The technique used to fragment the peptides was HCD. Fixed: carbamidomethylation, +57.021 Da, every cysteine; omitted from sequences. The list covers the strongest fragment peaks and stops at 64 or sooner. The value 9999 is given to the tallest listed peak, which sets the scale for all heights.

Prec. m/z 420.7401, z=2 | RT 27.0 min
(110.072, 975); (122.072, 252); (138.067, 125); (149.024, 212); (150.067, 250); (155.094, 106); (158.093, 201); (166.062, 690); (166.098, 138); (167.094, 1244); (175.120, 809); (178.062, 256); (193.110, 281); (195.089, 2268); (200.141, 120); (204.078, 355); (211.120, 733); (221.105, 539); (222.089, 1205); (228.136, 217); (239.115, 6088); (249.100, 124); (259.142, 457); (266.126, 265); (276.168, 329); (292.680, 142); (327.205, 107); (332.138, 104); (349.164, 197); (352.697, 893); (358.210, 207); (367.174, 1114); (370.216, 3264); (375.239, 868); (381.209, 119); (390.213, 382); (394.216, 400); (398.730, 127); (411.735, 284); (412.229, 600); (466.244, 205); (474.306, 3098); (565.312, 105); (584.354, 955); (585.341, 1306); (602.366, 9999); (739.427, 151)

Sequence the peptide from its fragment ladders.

Precursor m/z 420.7401, charge 2+, neutral mass 839.466 Da.

y ions, from the C-terminus, starting at water plus a proton (19.018):
y1 175.120: +156.102 = R
y2 276.168: +101.048 = T
y3 375.239: +99.071 = V
y4 474.306: +99.067 = V
y5 602.366: +128.060 = Q
y6 739.427: +137.061 = H
Remainder from the last y ion to MH+: 101.05 = T

Series: b; read from: N-terminus; start: a proton (1.007):
b2 239.115: +238.108 = perhaps H + T (order unknown)
b3 367.174: +128.059 = Q
b4 466.244: +99.070 = V
b5 565.312: +99.068 = V
Between the last b ion and the whole peptide (MH+ - H2O): 257.15 = perhaps E + K, or R + T (order unknown)

The matching peptide is THQVVTR; 839.461 Da is its calculated mass.

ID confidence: secure, 99%
Annotated peaks: 175.120: y1 +R, 276.168: y2 +T, 375.239: y3 +V, 474.306: y4 +V, 602.366: y5 +Q, 739.427: y6 +H, 370.216: y6++, 239.115: b2 +TH, 367.174: b3 +Q, 466.244: b4 +V, 565.312: b5 +V, 158.093: y1-NH3, 259.142: y2-NH3, 358.210: y3-NH3, 584.354: y5-H2O, 585.341: y5-NH3, 292.680: y5-H2O++, 221.105: b2-H2O, 349.164: b3-H2O, 211.120: a2, 411.735: precursor-H2O++, 412.229: precursor-NH3++, 200.141: int. QV-CO, 228.136: int. QV, 266.126: int. HQ, 327.205: int. QVV, 110.072: immonium H